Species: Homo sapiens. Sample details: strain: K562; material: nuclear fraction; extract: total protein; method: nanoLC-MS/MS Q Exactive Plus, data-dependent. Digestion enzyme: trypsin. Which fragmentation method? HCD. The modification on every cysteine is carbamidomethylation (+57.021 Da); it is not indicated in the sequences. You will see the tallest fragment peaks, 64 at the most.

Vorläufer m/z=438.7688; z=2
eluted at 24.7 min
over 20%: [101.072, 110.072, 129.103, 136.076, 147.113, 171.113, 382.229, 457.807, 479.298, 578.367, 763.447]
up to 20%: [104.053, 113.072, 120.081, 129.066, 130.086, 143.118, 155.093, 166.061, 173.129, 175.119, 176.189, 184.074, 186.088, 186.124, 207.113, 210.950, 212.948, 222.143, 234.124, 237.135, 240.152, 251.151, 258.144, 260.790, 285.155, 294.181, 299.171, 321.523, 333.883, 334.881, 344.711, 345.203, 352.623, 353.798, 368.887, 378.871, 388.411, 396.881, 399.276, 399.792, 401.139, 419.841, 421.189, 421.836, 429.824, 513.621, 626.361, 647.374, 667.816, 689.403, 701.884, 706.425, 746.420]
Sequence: IGQVGKFK
Confidence: high
Other possibilities: none in contention
Modifications: none
Precursor mass error: +0.2 ppm
Bond coverage: 6 of 7
Residues the ladder does not order: G5-K6
Peaks accounted for: 147.113 -> y1, 294.181 -> y2, 479.298 -> y4, 240.152 -> y4++, 578.367 -> y5, 706.425 -> y6, 763.447 -> y7, 382.229 -> y7++, 171.113 -> b2, 299.171 -> b3, 129.103 -> y1-H2O, 130.086 -> y1-NH3, 689.403 -> y6-NH3, 345.203 -> y6-NH3++, 746.420 -> y7-NH3, 143.118 -> a2, 186.088 -> int. GQ, 186.124 -> int. GK, 285.155 -> int. GQV, 101.072 -> Imm-Q, 120.081 -> Imm-F